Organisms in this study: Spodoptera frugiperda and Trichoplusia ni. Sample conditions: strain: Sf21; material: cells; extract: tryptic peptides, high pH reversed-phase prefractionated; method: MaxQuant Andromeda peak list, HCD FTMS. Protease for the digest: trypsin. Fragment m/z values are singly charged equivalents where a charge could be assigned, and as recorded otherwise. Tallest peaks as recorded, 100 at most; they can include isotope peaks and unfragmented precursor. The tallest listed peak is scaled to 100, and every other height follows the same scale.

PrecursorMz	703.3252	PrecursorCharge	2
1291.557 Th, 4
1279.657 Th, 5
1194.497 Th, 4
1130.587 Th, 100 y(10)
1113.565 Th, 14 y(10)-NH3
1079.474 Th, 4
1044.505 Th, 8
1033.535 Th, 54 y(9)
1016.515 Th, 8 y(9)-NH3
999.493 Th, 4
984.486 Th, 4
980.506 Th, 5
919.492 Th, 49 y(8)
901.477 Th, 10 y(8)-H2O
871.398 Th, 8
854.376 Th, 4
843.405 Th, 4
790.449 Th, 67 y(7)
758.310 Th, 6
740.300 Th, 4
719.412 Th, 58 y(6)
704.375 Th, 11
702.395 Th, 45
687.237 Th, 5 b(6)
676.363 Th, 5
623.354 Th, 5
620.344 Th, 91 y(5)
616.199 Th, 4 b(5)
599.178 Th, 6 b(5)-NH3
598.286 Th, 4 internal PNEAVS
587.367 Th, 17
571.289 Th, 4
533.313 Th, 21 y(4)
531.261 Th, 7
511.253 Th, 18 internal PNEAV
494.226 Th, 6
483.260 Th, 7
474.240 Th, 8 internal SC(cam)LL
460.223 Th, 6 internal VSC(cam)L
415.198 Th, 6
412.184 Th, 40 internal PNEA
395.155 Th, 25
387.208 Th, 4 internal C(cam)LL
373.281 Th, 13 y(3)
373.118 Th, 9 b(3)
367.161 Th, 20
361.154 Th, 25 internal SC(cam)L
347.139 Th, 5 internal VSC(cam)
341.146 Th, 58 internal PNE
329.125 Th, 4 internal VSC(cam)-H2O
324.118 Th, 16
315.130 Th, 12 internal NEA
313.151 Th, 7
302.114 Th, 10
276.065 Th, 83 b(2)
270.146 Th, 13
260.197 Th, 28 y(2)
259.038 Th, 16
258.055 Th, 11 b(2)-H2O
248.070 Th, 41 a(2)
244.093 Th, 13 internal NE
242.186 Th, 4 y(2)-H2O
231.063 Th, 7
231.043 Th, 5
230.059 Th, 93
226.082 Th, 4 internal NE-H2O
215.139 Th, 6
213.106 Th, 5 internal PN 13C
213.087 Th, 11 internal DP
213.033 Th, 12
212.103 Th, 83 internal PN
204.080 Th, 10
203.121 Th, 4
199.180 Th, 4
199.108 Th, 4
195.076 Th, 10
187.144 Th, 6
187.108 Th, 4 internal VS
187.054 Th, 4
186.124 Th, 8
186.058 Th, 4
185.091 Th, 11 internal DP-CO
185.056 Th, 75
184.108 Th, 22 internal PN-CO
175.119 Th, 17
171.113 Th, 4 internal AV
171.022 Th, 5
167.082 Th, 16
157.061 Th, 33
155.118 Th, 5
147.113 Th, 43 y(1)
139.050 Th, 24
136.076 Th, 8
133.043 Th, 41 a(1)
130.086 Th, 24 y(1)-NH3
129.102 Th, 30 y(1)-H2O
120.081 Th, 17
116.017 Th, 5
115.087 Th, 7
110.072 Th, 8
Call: C(cam)DPNEAVSC(cam)LLK
ID confidence: very strong
Calculated monoisotopic mass: 1404.6377 Da | Precursor error: -1.3 ppm | Backbone bonds with an ion: 10 of 11 | Precursor neutral mass: 1404.636 Da | Stretches of unproven order: C1-D2